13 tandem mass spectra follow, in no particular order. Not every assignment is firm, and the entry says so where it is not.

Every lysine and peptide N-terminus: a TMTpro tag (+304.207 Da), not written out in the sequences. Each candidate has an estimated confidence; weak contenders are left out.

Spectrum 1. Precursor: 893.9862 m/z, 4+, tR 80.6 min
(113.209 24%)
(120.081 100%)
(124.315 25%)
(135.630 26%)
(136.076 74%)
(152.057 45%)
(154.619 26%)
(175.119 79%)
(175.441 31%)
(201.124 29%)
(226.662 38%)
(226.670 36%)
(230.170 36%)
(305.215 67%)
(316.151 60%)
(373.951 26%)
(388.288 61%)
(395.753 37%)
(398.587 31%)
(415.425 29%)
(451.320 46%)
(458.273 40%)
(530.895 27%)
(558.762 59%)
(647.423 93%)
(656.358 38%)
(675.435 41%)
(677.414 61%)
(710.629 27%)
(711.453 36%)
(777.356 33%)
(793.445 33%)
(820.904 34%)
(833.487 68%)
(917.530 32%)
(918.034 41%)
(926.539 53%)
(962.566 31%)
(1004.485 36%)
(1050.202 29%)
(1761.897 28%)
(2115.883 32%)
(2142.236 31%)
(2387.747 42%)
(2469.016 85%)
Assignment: LTSAIAKQEDVSVQLEALDIM(ox)ADMLSR picked at isotope +1, doubtful; alternatively LTSAIAKQEDVSVQLEALDIMADM(ox)LSR picked at isotope +1, doubtful
These differ only in where the modification sits.
Matched peaks, taking the likeliest candidate:
* 175.119 = y1 +R
* 677.414 = b4
* 647.423 = b7²⁺ +IAK
* 711.453 = b8²⁺ +Q
* 833.487 = b10²⁺ +ED
* 926.539 = b12²⁺ +VS
* 917.530 = b12-H2O²⁺
* 918.034 = b12-NH3²⁺
* 305.215 = cleaved tag

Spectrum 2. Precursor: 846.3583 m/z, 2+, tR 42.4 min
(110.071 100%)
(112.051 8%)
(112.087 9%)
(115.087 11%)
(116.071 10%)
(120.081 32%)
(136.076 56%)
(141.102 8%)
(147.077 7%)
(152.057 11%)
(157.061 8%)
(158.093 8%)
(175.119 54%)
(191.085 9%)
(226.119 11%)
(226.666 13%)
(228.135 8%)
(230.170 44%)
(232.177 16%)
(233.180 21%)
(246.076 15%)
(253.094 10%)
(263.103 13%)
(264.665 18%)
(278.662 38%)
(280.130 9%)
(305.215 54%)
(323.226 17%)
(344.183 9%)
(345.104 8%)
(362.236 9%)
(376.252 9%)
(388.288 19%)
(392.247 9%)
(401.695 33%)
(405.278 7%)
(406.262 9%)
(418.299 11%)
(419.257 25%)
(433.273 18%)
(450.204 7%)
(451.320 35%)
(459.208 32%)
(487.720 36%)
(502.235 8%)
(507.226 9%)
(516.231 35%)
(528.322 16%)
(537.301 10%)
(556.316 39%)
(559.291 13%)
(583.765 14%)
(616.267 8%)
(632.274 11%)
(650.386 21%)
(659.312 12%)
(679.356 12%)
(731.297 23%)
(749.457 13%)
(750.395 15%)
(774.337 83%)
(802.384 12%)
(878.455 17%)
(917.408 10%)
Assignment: GGHMDDGGYSMNF, confident
Precursor error: -1.2 ppm
Explained intensity: 40%
Matched peaks:
* 280.130 = y2 +NF
* 362.236 = b1 +G
* 419.257 = b2 +G
* 556.316 = b3 +H
* 802.384 = b5 +MD
* 917.408 = b6 +D
* 459.208 = b6²⁺
* 487.720 = b7²⁺ +G
* 516.231 = b8²⁺ +G
* 263.103 = y2-NH3
* 450.204 = b6-H2O²⁺
* 507.226 = b8-H2O²⁺
* 632.274 = b10-H2O²⁺
* 528.322 = a3
* 345.104 = DDGG internal
* 110.071 = immonium H
* 120.081 = immonium F
* 136.076 = immonium Y
* 305.215 = cleaved tag

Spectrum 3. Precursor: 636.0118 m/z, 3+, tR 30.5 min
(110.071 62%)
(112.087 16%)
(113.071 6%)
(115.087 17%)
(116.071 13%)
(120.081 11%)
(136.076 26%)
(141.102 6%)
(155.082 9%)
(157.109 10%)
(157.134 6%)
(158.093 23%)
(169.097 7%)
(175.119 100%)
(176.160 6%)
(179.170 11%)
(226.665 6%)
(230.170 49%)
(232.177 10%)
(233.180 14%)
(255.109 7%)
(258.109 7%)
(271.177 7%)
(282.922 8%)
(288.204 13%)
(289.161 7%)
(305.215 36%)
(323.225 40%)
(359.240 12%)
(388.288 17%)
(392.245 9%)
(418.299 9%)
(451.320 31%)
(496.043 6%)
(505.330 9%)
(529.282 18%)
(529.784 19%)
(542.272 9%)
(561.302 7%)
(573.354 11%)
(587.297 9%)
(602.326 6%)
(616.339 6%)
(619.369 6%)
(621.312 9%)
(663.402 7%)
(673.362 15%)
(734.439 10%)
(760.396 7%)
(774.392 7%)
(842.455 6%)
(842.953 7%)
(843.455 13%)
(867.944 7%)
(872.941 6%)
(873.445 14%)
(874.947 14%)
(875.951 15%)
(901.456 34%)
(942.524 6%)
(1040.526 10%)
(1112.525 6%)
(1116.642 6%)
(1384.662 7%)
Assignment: SIGTAN(deam)RPMGAGEALR, fairly confident
Precursor error: +3.8 ppm
Explained intensity: 41%
Protein match: Interleukin enhancer-binding factor 3 (ILF3, Q12906)
Species: Homo sapiens
Matched peaks:
* 175.119 = y1 +R
* 288.204 = y2 +L
* 359.240 = y3 +A
* 616.339 = y6 +AGE
* 673.362 = y7 +G
* 901.456 = y9 +PM
* 529.282 = y10²⁺ +R
* 392.245 = b1 +S
* 505.330 = b2 +I
* 663.402 = b4 +GT
* 734.439 = b5 +A
* 774.392 = b13²⁺
* 157.109 = y1-H2O
* 158.093 = y1-NH3
* 271.177 = y2-NH3
* 1040.526 = y10-NH3
* 1384.662 = y14-NH3
* 258.109 = AGE internal
* 112.087 = immonium R-NH3
* 305.215 = cleaved tag
* 529.784 = y10²⁺ isotope

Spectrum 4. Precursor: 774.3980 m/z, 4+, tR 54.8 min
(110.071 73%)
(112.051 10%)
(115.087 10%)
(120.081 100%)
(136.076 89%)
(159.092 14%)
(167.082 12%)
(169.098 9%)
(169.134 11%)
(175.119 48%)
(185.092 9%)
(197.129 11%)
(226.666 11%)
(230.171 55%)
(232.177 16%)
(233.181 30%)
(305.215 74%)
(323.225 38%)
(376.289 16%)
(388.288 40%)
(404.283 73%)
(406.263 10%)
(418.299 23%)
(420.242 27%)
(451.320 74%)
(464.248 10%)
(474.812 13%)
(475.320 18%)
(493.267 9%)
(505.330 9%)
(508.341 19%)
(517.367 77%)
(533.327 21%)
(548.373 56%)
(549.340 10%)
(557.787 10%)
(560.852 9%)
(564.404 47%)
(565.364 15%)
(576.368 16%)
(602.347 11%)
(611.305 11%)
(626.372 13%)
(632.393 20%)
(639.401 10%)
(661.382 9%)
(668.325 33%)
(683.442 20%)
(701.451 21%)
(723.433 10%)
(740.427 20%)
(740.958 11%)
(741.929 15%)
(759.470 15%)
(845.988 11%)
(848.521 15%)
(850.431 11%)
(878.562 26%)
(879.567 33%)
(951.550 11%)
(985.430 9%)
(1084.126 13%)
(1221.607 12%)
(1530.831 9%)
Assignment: none found

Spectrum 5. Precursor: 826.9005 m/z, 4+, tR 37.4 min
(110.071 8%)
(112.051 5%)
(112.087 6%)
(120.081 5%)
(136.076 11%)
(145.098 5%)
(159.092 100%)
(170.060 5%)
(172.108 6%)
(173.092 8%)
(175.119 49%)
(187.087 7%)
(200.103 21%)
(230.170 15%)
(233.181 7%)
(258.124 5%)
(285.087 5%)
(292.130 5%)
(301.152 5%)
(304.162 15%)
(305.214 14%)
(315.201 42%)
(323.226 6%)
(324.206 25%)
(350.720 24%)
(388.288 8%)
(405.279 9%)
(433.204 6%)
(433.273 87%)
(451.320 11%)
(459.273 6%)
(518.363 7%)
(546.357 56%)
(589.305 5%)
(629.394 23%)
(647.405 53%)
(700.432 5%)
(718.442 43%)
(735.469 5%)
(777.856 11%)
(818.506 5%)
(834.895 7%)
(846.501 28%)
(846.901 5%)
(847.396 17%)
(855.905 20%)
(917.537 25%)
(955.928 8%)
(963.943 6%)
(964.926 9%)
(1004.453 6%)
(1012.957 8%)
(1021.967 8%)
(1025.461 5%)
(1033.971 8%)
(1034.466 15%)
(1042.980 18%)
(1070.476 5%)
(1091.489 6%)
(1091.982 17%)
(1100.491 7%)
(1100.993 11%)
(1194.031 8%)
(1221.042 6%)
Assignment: QITAQAWDGTTDYQVEETSREREER picked at isotope +2, confident
Explained intensity: 73%
Protein match: 17S U2 SnRNP complex component HTATSF1 (HTATSF1, O43719)
Species: Homo sapiens
Matched peaks:
* 175.119 = y1 +R
* 304.162 = y2 +E
* 433.204 = y3 +E
* 589.305 = y4 +R
* 855.905 = y13²⁺
* 963.943 = y15²⁺ +TD
* 1042.980 = y17²⁺ +GT
* 1100.491 = y18²⁺ +D
* 433.273 = b1 +Q
* 546.357 = b2 +I
* 647.405 = b3 +T
* 718.442 = b4 +A
* 846.501 = b5 +Q
* 917.537 = b6 +A
* 846.901 = y13-H2O²⁺
* 847.396 = y13-NH3²⁺
* 1033.971 = y17-H2O²⁺
* 1034.466 = y17-NH3²⁺
* 1091.489 = y18-H2O²⁺
* 1091.982 = y18-NH3²⁺
* 629.394 = b3-H2O
* 700.432 = b4-H2O
* 405.279 = a1
* 518.363 = a2
* 818.506 = a5
* 145.098 = TA-CO internal
* 172.108 = AQ-CO internal
* 173.092 = TA internal
* 200.103 = AQ internal
* 258.124 = AW internal
* 292.130 = YQ internal
* 301.152 = TAQ internal
* 112.087 = immonium R-NH3
* 136.076 = immonium Y
* 159.092 = immonium W
* 305.214 = cleaved tag
* 1100.993 = y18²⁺ isotope

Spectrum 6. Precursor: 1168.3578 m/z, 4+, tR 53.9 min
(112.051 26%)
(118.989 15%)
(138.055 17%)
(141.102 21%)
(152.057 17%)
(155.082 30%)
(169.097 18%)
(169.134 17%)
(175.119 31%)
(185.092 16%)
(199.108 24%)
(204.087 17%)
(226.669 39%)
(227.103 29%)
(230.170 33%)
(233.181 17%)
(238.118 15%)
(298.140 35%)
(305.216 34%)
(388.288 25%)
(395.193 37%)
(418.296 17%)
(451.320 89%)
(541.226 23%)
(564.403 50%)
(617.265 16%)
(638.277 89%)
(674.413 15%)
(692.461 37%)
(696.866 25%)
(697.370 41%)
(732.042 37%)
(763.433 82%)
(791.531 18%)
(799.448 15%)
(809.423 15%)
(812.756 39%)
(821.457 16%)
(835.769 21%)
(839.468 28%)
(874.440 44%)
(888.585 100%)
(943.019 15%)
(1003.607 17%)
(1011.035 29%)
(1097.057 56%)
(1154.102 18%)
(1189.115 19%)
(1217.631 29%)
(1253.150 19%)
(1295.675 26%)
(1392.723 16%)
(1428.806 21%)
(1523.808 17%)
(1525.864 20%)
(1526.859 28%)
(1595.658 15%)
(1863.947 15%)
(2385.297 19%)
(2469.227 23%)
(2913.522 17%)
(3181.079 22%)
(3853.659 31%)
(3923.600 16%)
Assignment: QQLSEMKSHVEDGDIAGAPASSPEAPPAEQDPVQLK picked at isotope +1, fairly confident
Explained intensity: 49%
Protein match: Ribosome-binding protein 1 (RRBP1, Q9P2E9)
Species: Homo sapiens
Matched peaks:
* 451.320 = y1 +K
* 564.403 = y2 +L
* 692.461 = y3 +Q
* 791.531 = y4 +V
* 888.585 = y5 +P
* 1003.607 = y6 +D
* 1428.806 = y10
* 1525.864 = y11 +P
* 763.433 = y11²⁺
* 674.413 = b3 +QQL
* 839.468 = b9²⁺
* 1011.035 = b12²⁺ +VED
* 1097.057 = b14²⁺ +GD
* 1189.115 = b16²⁺ +IA
* 1217.631 = b17²⁺ +G
* 1253.150 = b18²⁺ +A
* 835.769 = b18³⁺
* 298.140 = PEA internal
* 395.193 = PEAP internal
* 541.226 = PAEQD internal
* 638.277 = PPAEQD internal
* 305.216 = cleaved tag
* 1526.859 = y11 isotope

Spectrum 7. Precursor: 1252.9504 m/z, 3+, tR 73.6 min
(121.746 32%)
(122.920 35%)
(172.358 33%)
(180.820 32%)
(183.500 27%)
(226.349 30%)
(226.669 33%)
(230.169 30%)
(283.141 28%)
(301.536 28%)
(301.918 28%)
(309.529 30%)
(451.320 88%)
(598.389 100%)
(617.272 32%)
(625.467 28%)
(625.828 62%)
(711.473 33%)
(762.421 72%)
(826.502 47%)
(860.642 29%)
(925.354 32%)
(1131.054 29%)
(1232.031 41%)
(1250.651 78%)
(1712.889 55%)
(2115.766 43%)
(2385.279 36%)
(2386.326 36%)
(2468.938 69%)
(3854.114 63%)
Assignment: WRDLPYDQASWESEDVEIQDYDLFK picked at isotope +1, fairly confident
Explained intensity: 36%
Protein match: Chromodomain-helicase-DNA-binding protein 4 (CHD4, Q14839)
Species: Homo sapiens
Matched peaks:
* 451.320 = y1 +K
* 598.389 = y2 +F
* 711.473 = y3 +L
* 826.502 = y4 +D
* 762.421 = b3 +WRD
* 1250.651 = b7
* 625.828 = b7²⁺

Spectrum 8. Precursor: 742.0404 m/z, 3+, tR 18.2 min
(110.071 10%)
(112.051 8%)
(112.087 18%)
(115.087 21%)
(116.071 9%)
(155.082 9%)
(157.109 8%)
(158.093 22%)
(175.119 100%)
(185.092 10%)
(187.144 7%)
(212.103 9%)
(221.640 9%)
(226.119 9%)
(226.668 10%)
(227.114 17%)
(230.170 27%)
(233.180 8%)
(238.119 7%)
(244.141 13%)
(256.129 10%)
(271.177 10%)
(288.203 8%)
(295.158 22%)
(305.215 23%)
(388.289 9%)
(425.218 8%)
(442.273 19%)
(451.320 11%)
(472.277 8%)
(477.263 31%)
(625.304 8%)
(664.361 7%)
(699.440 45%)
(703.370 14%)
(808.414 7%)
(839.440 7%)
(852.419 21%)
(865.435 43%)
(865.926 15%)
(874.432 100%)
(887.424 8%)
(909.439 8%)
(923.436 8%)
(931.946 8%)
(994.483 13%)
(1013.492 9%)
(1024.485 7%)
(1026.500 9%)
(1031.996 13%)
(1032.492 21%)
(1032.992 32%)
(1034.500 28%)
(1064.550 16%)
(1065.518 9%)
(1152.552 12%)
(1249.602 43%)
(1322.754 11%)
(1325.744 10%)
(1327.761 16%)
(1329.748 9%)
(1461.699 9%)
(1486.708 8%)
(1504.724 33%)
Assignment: GN(deam)SRPGTPSAEGGSTSSTLR, confident
Precursor error: -2.6 ppm
Explained intensity: 54%
Protein match: General transcription factor IIF subunit 1 (GTF2F1, P35269)
Species: Homo sapiens
Matched peaks:
* 175.119 = y1 +R
* 288.203 = y2 +L
* 664.361 = y6
* 808.414 = y8 +GS
* 865.435 = y9 +G
* 994.483 = y10 +E
* 1065.518 = y11 +A
* 1152.552 = y12 +S
* 1249.602 = y13 +P
* 625.304 = y13²⁺
* 1504.724 = y16 +PGT
* 874.432 = y18²⁺ +SR
* 931.946 = y19²⁺ +N(deam)
* 477.263 = b2 +GN(deam)
* 157.109 = y1-H2O
* 158.093 = y1-NH3
* 271.177 = y2-NH3
* 1486.708 = y16-H2O
* 923.436 = y19-NH3²⁺
* 703.370 = b4-NH3
* 909.439 = b17-H2O²⁺
* 155.082 = PG internal
* 185.092 = PS internal
* 238.119 = PGT-H2O internal
* 244.141 = SR internal
* 256.129 = PGT internal
* 112.087 = immonium R-NH3
* 305.215 = cleaved tag

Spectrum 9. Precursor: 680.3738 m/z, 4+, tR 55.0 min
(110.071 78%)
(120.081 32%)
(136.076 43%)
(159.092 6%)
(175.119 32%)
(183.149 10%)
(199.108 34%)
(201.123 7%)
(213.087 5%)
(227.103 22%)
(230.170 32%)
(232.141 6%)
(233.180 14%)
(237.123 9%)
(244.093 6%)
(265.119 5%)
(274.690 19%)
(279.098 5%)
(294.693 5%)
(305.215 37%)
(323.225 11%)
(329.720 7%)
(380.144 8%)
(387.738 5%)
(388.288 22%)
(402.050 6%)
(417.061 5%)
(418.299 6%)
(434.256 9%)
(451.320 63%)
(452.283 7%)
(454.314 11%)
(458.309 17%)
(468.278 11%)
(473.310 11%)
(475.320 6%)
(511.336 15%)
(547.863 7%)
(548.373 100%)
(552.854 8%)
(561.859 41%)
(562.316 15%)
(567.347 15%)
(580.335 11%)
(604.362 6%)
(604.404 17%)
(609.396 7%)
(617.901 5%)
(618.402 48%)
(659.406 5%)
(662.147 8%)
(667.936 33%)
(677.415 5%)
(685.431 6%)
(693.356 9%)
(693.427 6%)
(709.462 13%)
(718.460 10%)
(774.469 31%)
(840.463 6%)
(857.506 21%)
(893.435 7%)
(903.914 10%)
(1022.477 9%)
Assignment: EQMEAEIAHLKQEN(deam)GILR, tentative; alternatively EQMEAEIAHLKQENGILR picked at isotope +1, doubtful
Deamidation and a 13C precursor both add about 1 Da.
Matched peaks, taking the likeliest candidate:
* 175.119 = y1 +R
* 458.309 = y4 +GIL
* 434.256 = b1 +E
* 562.316 = b2 +Q
* 693.356 = b3 +M
* 893.435 = b5 +EA
* 1022.477 = b6 +E
* 110.071 = immonium H
* 305.215 = cleaved tag

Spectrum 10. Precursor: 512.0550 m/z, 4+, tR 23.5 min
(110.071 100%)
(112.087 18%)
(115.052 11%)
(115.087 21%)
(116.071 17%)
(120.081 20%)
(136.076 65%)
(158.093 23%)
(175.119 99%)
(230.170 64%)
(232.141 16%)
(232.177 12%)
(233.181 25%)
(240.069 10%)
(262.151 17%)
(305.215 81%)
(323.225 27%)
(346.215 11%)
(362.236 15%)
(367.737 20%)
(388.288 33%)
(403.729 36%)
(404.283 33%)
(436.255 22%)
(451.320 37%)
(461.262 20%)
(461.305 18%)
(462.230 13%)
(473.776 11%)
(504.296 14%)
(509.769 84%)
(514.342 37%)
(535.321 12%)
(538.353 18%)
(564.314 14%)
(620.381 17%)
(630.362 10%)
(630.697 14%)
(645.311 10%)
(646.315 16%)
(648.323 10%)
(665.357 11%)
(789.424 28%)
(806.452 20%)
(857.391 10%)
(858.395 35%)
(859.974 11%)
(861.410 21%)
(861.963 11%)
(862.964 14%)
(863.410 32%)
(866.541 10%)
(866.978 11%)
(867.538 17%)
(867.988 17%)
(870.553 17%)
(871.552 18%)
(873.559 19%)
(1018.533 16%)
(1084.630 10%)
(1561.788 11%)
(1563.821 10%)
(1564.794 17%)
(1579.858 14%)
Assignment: VMRDPN(deam)GKSK, confident
Precursor error: -0.6 ppm
Explained intensity: 30%
Protein match: Polyadenylate-binding protein 4 (PABPC4, Q13310)
Species: Homo sapiens
Matched peaks:
* 451.320 = y1 +K
* 538.353 = y2 +S
* 514.342 = y4²⁺ +GK
* 620.381 = y6²⁺ +PN(deam)
* 504.296 = y8³⁺ +RD
* 404.283 = b1 +V
* 535.321 = b2 +M
* 346.215 = b3²⁺ +R
* 806.452 = b4 +D
* 403.729 = b4²⁺
* 1018.533 = b6 +PN(deam)
* 509.769 = b6²⁺
* 789.424 = b4-NH3
* 112.087 = immonium R-NH3
* 305.215 = cleaved tag

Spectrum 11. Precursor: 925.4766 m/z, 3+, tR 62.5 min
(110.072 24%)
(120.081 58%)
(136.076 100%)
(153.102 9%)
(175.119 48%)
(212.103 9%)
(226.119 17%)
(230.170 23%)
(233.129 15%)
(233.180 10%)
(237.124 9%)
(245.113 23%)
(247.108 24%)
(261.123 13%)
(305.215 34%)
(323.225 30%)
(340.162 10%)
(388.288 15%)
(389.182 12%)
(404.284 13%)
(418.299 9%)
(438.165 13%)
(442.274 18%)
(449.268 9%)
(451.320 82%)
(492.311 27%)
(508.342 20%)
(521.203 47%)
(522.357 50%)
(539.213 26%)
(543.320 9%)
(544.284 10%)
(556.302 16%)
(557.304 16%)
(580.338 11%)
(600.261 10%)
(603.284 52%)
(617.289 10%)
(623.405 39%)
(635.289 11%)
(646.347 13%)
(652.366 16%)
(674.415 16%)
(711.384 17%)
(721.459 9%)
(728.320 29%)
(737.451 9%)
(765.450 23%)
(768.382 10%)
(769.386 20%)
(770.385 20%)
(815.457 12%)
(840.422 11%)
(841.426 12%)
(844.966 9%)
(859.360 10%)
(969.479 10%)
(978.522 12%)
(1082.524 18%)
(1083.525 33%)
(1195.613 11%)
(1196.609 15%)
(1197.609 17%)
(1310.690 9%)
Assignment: SGC(triox)QMSVTPQGGIVVYGGYSK, tentative
Matched peaks:
* 451.320 = y1 +K
* 815.457 = y5
* 978.522 = y6 +Y
* 449.268 = b2 +SG
* 600.261 = b3 +C(triox)
* 728.320 = b4 +Q
* 859.360 = b5 +M
* 136.076 = immonium Y
* 305.215 = cleaved tag

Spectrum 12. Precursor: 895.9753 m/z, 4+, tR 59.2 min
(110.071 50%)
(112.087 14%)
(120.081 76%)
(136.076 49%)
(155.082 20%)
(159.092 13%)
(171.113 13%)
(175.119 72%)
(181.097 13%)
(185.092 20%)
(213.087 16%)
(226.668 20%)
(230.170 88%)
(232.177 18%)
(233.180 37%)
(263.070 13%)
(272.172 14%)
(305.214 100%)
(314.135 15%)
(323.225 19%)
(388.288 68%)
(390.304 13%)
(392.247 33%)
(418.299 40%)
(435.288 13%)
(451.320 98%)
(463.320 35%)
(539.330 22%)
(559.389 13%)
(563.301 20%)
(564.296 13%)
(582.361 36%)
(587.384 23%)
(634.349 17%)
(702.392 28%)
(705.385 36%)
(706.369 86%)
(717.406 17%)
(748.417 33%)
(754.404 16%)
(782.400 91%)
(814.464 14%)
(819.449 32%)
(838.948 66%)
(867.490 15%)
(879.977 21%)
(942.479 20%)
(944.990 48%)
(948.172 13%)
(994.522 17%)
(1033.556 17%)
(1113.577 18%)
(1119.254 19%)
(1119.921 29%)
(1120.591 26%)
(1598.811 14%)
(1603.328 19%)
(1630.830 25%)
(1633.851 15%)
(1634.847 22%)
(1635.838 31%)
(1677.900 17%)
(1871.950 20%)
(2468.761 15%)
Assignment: SVM(ox)TEEYKVPDGMVGFIIGRGGEQISR picked at isotope +1, tentative
Matched peaks:
* 175.119 = y1 +R
* 838.948 = y16²⁺
* 944.990 = y18²⁺ +PD
* 994.522 = y19²⁺ +V
* 392.247 = b1 +S
* 1603.328 = b24²⁺
* 942.479 = y9-NH3
* 1871.950 = y18-NH3
* 463.320 = a2
* 112.087 = immonium R-NH3
* 120.081 = immonium F
* 136.076 = immonium Y
* 305.214 = cleaved tag

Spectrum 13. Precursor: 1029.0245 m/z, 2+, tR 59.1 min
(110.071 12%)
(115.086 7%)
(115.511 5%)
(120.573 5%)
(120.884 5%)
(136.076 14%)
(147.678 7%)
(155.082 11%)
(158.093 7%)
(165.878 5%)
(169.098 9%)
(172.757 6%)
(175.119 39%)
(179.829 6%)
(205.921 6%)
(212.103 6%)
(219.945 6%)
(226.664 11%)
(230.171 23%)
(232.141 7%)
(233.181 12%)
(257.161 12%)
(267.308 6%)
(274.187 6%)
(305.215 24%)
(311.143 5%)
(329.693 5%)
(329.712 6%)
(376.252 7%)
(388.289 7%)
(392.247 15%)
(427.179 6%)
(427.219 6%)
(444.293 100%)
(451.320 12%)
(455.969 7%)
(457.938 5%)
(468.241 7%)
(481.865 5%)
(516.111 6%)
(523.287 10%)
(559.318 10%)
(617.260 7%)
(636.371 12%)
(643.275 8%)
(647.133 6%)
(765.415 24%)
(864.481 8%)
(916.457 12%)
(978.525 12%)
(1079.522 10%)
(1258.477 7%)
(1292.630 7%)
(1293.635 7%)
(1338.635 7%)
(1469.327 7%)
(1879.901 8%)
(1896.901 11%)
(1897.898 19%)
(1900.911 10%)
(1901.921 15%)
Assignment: SMLEVNYPMEN(deam)GIVR, confident
Precursor error: +2.5 ppm
Explained intensity: 50%
Protein match: Actin-related protein 2 (ACTR2, P61160)
Species: Homo sapiens
Matched peaks:
* 175.119 = y1 +R
* 274.187 = y2 +V
* 444.293 = y4 +GI
* 559.318 = y5 +N(deam)
* 916.457 = y8 +PME
* 1079.522 = y9 +Y
* 1292.630 = y11 +VN
* 392.247 = b1 +S
* 523.287 = b2 +M
* 636.371 = b3 +L
* 765.415 = b4 +E
* 864.481 = b5 +V
* 978.525 = b6 +N
* 158.093 = y1-NH3
* 257.161 = y2-NH3
* 643.275 = PMEN(deam)GI internal
* 136.076 = immonium Y
* 305.215 = cleaved tag
* 1293.635 = y11 isotope

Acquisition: This sample is of Homo sapiens origin. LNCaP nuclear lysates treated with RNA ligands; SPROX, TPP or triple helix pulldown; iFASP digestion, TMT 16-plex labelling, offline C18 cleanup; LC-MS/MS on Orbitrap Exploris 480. Experimental condition: strain: LNCaP; material: nuclear lysate. Cleavage enzyme: trypsin. Instrument: Orbitrap Exploris 480 (fragmentation by HCD).